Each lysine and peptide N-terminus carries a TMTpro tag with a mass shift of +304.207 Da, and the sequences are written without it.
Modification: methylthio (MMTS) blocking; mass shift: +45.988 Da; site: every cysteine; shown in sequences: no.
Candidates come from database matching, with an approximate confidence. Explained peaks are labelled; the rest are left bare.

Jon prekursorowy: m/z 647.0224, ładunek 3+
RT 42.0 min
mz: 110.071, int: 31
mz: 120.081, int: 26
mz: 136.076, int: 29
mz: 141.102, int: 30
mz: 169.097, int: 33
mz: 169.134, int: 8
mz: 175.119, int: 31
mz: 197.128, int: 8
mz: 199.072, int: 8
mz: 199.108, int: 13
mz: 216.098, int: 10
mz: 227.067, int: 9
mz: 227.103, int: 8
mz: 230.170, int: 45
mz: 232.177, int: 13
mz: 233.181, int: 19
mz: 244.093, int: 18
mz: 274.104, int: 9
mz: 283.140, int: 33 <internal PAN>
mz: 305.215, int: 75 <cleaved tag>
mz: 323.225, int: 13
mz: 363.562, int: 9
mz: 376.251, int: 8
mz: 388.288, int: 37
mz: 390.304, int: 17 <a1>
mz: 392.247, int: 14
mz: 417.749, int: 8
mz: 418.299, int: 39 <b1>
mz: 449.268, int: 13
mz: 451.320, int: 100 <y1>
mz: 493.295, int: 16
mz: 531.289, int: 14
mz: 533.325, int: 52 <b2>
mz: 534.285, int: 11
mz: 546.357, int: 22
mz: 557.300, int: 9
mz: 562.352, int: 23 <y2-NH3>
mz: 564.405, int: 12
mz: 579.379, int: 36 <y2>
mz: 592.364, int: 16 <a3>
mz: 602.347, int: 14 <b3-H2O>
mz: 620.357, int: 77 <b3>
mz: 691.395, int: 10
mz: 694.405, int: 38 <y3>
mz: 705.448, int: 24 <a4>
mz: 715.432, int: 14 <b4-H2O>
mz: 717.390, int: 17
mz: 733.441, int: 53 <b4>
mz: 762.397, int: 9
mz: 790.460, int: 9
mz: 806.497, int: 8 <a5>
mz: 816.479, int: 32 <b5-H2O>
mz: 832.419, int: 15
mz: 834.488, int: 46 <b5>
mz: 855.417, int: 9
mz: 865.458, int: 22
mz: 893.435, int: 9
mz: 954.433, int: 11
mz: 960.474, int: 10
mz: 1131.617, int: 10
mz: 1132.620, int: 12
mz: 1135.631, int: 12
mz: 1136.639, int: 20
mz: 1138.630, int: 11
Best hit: LDSLTPANEDQK, firm
Modifications: only the fixed ones | Formula: C71[13C]14H141N17[15N]4O29 | Theoretical neutral mass: 1938.0555 Da | Error: -5.2 ppm | Cleavages seen: 8 of 11 | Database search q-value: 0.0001 | Protein's organism: Homo sapiens | Precursor neutral mass: 1938.045 Da | Residues the ladder does not order: P6-E9

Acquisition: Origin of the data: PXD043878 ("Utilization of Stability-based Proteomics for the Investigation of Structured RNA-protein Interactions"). The sample material stems from Homo sapiens. The protein sample was treated with trypsin for digestion. Peptides were fragmented with HCD and the spectra were recorded on Orbitrap Exploris 480.